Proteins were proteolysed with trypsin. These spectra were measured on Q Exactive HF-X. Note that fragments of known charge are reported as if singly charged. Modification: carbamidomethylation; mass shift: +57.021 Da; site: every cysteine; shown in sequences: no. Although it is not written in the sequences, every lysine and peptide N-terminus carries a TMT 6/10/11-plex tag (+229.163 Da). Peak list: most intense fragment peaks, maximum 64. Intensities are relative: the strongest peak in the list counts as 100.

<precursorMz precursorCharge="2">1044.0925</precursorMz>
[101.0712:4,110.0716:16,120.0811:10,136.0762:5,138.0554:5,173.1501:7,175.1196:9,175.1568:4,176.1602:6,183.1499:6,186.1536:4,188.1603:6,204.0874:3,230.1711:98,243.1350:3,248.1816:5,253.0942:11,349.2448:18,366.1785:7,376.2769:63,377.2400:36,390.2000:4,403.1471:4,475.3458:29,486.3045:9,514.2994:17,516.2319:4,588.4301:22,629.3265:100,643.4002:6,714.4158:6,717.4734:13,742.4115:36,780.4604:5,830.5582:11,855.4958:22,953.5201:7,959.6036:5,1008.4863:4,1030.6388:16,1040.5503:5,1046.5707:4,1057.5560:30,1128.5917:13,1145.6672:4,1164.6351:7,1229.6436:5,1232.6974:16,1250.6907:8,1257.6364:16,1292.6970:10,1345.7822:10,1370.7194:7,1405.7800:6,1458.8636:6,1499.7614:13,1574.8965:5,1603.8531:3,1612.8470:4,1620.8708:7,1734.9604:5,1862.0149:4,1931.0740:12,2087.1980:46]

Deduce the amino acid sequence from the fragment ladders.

Precursor record: m/z 1044.0925 | charge 2+ | neutral mass 2086.170 Da.

Here is the y series, read from the C-terminus and starting from water plus a proton (19.018):
y1 376.2769: +357.2591 = K(+229.16)
y2 475.3458: +99.0689 = V
y3 588.4301: +113.0843 = L/I
y4 717.4734: +129.0433 = E
y5 830.5582: +113.0848 = L/I
y6 959.6036: +129.0454 = E
y7 1030.6388: +71.0352 = A
y8 1145.6672: +115.0284 = D
y9 1232.6974: +87.0302 = S
y10 1345.7822: +113.0848 = L/I
y11 1458.8636: +113.0814 = L/I
Last y ion to MH+: 628.31 = residues left unassigned

b series, read from the N-terminus, starting from a proton (1.007):
b1 377.2400: +376.2327 = F with the terminal +229.16
b2 514.2994: +137.0594 = H
b3 629.3265: +115.0271 = D
b4 742.4115: +113.0850 = L/I
b5 855.4958: +113.0843 = L/I
b7 1057.5560: +202.0602 = a gap that may be A + M, or D + S (this step gives no order)
b8 1128.5917: +71.0357 = A
b9 1257.6364: +129.0447 = E
b10 1370.7194: +113.0830 = L/I
b11 1499.7614: +129.0420 = E
b12 1612.8470: +113.0856 = L/I
Subtract the last b ion from the whole peptide (MH+, less water): 456.32 = a gap that may be K(+229.16) + V (this step gives no order)

The matched sequence, FHDIISDAEIEIVK, has a theoretical mass of 2086.172 Da. Note that the steps do not separate L from I.

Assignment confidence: confident, 99%
Peak identities: y1 at 376.2769, y2 at 475.3458, y3 at 588.4301, y4 at 717.4734, y5 at 830.5582, y6 at 959.6036, y7 at 1030.6388, y8 at 1145.6672, y9 at 1232.6974, y10 at 1345.7822, y11 at 1458.8636, b1 at 377.2400, b2 at 514.2994, b3 at 629.3265, b4 at 742.4115, b5 at 855.4958, b7 at 1057.5560, b8 at 1128.5917, b9 at 1257.6364, b10 at 1370.7194, b11 at 1499.7614, b12 at 1612.8470, a1 at 349.2448, a2 at 486.3045, a4 at 714.4158, a9 at 1229.6436, precursor at 2087.1980, int EI at 243.1350, int HD at 253.0942, int HDI at 366.1785, int SDAE at 403.1471, imm(H) at 110.0716, imm(F) at 120.0811, intact tag at 230.1711